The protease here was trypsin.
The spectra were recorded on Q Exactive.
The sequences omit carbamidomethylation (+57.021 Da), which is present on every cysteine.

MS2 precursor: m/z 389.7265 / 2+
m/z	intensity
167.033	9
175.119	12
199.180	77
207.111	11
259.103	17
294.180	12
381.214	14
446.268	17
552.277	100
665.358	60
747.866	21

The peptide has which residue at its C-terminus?
Lysine (K)

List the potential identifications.
1. LLGNSFK (confidence 99%)

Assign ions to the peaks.
a2 at 199.180, GNS internal at 259.103, y2 at 294.180, y3 at 381.214, y5 at 552.277, y6 at 665.358

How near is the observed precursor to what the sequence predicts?
We calculate m/z 389.7265, so the error is -0.1 ppm.

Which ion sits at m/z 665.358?
The peak at m/z 665.358 is y6: the last 6 residues (LGNSFK), charge 1+.

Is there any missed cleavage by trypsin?
No, none.